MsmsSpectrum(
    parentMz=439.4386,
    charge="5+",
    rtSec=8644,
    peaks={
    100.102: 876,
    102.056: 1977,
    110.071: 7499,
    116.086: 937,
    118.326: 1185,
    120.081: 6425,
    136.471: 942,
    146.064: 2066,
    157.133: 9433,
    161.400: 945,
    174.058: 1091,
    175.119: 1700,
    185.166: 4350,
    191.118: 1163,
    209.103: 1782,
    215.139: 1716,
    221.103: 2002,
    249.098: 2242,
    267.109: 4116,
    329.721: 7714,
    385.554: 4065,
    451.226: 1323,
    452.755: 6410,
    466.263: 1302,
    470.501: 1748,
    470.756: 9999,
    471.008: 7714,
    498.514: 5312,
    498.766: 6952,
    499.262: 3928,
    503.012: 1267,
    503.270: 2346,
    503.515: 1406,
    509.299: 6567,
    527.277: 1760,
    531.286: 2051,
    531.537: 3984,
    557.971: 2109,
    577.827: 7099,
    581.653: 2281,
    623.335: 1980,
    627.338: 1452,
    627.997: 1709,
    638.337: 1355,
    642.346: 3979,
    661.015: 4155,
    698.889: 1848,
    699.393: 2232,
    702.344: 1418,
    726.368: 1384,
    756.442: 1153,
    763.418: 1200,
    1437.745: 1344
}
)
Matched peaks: 175.12 -> y1 +R, 329.72 -> y5++, 452.76 -> y7++ +MD, 509.30 -> y8++ +I, 577.83 -> y9++ +H, 385.55 -> y9+++, 642.35 -> y10++ +E, 698.89 -> y11++ +L, 466.26 -> y11+++, 557.97 -> y13+++ +FQ, 581.65 -> y14+++ +A, 627.34 -> y15+++ +H, 451.23 -> b4, 756.44 -> y6-NH3, 702.34 -> b12-NH3++, 157.13 -> a2, 209.10 -> int HA, 215.14 -> int LT, 249.10 -> int EH-H2O, 267.11 -> int EH, 102.06 -> immonium E, 110.07 -> immonium H, 120.08 -> immonium F, 699.39 -> y11++ isotope
Leading candidate: ALEHAFQLEHIMDLTRLR [99%]
Formula: C97H157N29O27S | Monoisotopic mass: 2192.1524 Da | Mass error: +1.9 ppm | Bonds covered: 10 of 17 | Measured neutral mass: 2192.157 Da | Residues whose order the peaks leave open: A1-E3, F6-Q7, M12-D13, L14-L17

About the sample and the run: The sample was obtained from Homo sapiens. Sample details: material: prostate tissue, FFPE radical prostatectomy; extract: whole cell protein extract, FASP digest; method: super-SILAC spike-in, SAX fractionation, Q Exactive. Digestion of the proteins employed trypsin. Fragmentation by HCD.